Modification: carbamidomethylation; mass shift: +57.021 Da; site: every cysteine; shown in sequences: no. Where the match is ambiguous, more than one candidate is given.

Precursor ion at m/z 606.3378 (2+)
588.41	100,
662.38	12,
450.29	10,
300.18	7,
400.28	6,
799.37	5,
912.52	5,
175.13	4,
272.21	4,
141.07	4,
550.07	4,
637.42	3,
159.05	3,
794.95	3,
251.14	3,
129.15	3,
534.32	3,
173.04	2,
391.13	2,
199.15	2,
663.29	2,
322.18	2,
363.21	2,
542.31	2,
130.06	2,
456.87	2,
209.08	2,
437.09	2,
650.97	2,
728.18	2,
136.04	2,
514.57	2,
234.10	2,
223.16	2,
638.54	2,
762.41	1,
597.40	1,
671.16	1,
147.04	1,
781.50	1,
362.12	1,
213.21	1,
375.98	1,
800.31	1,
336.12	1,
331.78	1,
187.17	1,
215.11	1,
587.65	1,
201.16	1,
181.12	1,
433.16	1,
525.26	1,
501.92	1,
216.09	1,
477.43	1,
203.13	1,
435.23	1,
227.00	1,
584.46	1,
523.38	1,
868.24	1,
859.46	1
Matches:
1) IWIHPDFRK | 0.99
Modified residues: none; Chemical formula: C59H86N16O12; Error: -0.1 ppm; Bonds covered: 4 of 8; Precursor neutral mass: 1210.661 Da
Assignments:
* 129.15 = y1-H2O
* 159.05 = imm(W)
* 272.21 = a2
* 300.18 = b2
* 400.28 = y6(2+)
* 450.29 = y3
* 662.38 = y5
* 663.29 = y5 M+1
* 799.37 = y6
* 800.31 = y6 M+1
* 912.52 = y7

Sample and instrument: The sample material stems from Mycolicibacterium smegmatis. Conditions of this sample: material: whole cells; medium: Middlebrook 7H9; time: mid-exponential phase (OD600 0.8); genotype: nagA deletion mutant. The sample was digested using trypsin. Note that the instrument was Orbitrap Fusion. Fragment tolerance: 0.5 m/z.